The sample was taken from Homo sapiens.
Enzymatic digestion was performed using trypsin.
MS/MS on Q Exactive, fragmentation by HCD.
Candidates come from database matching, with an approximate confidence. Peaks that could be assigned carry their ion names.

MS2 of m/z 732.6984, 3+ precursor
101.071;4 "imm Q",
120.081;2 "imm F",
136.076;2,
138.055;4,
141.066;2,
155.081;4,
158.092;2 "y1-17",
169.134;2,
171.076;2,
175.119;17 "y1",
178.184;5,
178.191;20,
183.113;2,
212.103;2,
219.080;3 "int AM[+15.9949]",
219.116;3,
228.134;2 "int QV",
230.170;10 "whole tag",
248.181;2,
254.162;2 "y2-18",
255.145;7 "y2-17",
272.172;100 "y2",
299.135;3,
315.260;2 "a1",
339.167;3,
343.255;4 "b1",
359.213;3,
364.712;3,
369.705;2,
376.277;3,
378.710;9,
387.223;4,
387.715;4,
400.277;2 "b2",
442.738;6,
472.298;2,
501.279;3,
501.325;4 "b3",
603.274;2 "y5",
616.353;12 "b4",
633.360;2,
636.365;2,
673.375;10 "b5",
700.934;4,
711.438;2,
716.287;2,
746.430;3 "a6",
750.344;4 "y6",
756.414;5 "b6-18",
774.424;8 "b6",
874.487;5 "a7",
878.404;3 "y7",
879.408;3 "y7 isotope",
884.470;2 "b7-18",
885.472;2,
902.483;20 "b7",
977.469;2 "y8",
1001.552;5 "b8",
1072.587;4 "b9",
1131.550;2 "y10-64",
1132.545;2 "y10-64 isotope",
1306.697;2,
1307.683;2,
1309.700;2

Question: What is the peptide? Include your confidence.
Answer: [+229.1629]-IGTDGTQVAM[+15.9949]VQFTDDPR, probability 99%

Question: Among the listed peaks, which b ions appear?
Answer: b1, b2, b3, b4, b5, b6, b7, b8 and b9.

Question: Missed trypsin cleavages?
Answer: None were missed.

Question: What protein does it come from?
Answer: Collagen alpha-1(XIV) chain (COL14A1, Q05707), residues 1065 to 1082.

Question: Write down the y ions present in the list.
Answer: y1, y2, y5, y6, y7 and y8.